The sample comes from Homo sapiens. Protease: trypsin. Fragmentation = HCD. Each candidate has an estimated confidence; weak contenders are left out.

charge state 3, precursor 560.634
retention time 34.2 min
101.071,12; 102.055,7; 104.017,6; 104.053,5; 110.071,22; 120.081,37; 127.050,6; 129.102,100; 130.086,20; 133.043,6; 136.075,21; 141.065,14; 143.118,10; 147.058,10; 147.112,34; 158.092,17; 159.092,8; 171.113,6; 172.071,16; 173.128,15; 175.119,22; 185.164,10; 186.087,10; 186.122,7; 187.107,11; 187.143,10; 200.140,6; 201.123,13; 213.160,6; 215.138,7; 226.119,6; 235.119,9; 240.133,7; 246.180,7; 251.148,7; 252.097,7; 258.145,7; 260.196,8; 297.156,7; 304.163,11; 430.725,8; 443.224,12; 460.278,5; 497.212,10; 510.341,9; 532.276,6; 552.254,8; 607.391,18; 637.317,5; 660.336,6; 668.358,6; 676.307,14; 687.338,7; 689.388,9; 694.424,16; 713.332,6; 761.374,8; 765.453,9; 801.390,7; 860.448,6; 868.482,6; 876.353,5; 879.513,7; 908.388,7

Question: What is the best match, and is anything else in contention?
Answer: NAKEPFNNASPHLLK
Confidence: 99%

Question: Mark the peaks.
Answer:
* 102.055 = imm. E
* 110.071 = imm. H
* 120.081 = imm. F
* 129.102 = y1-H2O
* 130.086 = y1-NH3
* 147.112 = y1
* 158.092 = a2
* 186.087 = b2
* 187.143 = y3++
* 260.196 = y2
* 297.156 = b3-NH3
* 443.224 = b4
* 510.341 = y4
* 607.391 = y5
* 687.338 = b6
* 694.424 = y6
* 765.453 = y7
* 801.390 = b7
* 879.513 = y8

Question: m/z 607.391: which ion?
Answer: For m/z 607.391, the assignment is y5: the last 5 residues (PHLLK), charge 1+.

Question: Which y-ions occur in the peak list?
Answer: y1, y2, y3, y4, y5, y6, y7 and y8.

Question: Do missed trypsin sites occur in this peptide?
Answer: 1: after K3.

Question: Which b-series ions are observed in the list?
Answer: b2, b4, b6 and b7.